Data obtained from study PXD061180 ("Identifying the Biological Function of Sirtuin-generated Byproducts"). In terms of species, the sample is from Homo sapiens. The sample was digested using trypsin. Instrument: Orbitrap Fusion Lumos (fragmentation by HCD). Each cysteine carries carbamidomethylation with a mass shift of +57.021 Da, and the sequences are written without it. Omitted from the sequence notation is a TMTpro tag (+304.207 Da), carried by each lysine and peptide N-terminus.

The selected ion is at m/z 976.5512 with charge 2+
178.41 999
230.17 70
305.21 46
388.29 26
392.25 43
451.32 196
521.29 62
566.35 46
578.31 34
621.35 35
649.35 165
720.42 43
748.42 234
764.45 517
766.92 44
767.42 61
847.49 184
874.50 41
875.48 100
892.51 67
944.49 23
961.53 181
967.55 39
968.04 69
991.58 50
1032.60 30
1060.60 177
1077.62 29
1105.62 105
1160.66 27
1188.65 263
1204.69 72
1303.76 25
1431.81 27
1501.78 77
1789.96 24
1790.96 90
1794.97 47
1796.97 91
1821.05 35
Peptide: SEGAVVNVQPTDK
Assignment confidence: firm
Modified residues: only the fixed ones
Intensity explained: 66%
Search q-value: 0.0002
Source protein: Immunoglobulin superfamily member 3 (IGSF3, O75054)
Organism: Homo sapiens
Observed mass: 1951.088 Da
Residues whose order the peaks leave open: P10-T11
Assigned peaks: 451.32 -> y1, 566.35 -> y2, 764.45 -> y4, 892.51 -> y5, 991.58 -> y6, 1105.62 -> y7, 1204.69 -> y8, 1303.76 -> y9, 1431.81 -> y11, 392.25 -> b1, 521.29 -> b2, 578.31 -> b3, 649.35 -> b4, 748.42 -> b5, 847.49 -> b6, 961.53 -> b7, 1060.60 -> b8, 1188.65 -> b9, 1501.78 -> b12, 874.50 -> y5-H2O, 875.48 -> y5-NH3, 621.35 -> a4, 720.42 -> a5, 1032.60 -> a8, 1160.66 -> a9, 967.55 -> p-H2O++, 968.04 -> p-NH3++, 305.21 -> cleaved tag